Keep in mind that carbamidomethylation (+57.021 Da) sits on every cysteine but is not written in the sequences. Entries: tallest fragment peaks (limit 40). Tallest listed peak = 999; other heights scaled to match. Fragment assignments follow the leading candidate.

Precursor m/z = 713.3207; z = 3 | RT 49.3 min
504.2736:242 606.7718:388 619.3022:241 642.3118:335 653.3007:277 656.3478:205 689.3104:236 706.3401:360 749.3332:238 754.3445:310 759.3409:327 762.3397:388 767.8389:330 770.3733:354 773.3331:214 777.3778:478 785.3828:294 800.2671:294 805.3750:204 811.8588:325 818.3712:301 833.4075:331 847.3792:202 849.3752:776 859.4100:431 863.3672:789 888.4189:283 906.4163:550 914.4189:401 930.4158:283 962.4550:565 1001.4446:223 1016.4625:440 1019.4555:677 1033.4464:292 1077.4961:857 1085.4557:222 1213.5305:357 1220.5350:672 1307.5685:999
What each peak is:
504.2736 y4
619.3022 y5 +D
706.3401 y6 +S
777.3778 y7 +A
906.4163 y8 +E
1220.5350 y11 +GEQ
1307.5685 y12 +S
754.3445 y14++ +SL
811.8588 y15++ +D
847.3792 y16++ +A
689.3104 y6-NH3
1016.4625 y9-H2O
Best candidate: GLCNADSLSGEQEASDKDNK (confidence 0.90)
Modified residues: only the fixed ones | Error: +8.1 ppm | Cleavages seen: 10 of 19 | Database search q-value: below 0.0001 | Taxon: Toxoplasma gondii | Precursor neutral mass: 2136.940 Da

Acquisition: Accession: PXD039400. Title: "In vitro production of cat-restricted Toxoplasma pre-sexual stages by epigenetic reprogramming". The study's record names Homo sapiens and Toxoplasma gondii RH. Conditions of this sample: strain: RH AP2XII-1 mAID / AP2XI-2 mAID; material: infected human foreskin fibroblast cells; genotype: AP2XII-1 and AP2XI-2 conditional double knockdown (auxin-inducible degron); treatment: indole-3-acetic acid (AP2 depletion); time: 48 h; medium: DMEM with 10% fetal bovine serum. The protein sample was treated with trypsin for digestion. Tandem mass spectra were obtained on Q Exactive HF.